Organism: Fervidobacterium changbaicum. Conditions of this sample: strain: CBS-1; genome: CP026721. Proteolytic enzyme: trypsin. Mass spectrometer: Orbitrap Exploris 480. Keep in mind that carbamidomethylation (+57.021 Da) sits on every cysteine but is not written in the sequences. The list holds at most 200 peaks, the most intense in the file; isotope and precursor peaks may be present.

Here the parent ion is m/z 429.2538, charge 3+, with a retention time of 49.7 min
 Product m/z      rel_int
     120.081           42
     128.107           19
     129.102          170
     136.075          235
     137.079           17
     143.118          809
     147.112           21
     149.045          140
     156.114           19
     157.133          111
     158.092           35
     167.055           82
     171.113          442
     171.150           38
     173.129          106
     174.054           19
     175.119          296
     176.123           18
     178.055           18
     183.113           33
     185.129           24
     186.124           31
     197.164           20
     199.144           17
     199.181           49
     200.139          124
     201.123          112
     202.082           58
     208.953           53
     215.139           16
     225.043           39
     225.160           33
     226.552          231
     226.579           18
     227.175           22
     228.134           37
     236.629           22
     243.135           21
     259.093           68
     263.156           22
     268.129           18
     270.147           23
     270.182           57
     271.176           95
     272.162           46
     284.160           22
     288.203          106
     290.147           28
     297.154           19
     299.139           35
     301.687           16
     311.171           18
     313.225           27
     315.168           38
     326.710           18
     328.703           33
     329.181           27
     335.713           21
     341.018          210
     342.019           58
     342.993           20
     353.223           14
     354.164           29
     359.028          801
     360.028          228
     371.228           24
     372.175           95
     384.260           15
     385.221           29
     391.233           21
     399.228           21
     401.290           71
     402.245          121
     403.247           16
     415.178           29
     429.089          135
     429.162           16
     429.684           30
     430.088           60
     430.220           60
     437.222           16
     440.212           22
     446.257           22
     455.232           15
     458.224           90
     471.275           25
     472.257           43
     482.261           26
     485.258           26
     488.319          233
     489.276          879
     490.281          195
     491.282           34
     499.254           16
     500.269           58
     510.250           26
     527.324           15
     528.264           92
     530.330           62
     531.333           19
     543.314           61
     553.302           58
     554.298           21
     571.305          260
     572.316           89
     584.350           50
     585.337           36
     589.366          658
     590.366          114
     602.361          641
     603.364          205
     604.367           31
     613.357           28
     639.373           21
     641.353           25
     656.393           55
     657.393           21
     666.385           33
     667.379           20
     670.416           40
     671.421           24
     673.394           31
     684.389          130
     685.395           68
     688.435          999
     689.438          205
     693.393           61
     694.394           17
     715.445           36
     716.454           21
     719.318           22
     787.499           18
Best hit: AKEELIISNLR [secure]
Modified residues: none
Formula: C56H100N16O18
Calculated monoisotopic mass: 1284.7402 Da
Mass error: -0.5 ppm
Explained intensity: 33%
Backbone bonds with an ion: 9 of 10
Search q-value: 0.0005
From protein: RNA polymerase sigma factor (rpoD, A0ABX5QTD6)
Location: 129-139
Observed mass: 1284.740 Da
What each peak is: 158.092: y1-NH3, 175.119: y1, 176.123: y1 isotope, 183.113: b2-NH3, 200.139: b2, 236.629: y4-NH3 2+, 271.176: y2-NH3, 288.203: y2, 297.154: internal-ISN-H2O, 301.687: y5 2+, 311.171: b3-H2O, 315.168: internal-ISN, 329.181: b3, 354.164: internal-EEL-H2O, 372.175: internal-EEL, 385.221: y3-NH3, 402.245: y3, 403.247: y3 isotope, 440.212: b4-H2O, 458.224: b4, 485.258: internal-EELI, 489.276: y4, 490.281: y4 isotope, 491.282: y4 2nd isotope, 500.269: internal-KEEL, 543.314: a5, 553.302: b5-H2O, 571.305: b5, 584.350: y5-H2O, 585.337: y5-NH3, 602.361: y5, 603.364: y5 isotope, 604.367: y5 2nd isotope, 656.393: a6, 657.393: a6 isotope, 666.385: b6-H2O, 684.389: b6, 685.395: b6 isotope, 715.445: y6, 716.454: y6 isotope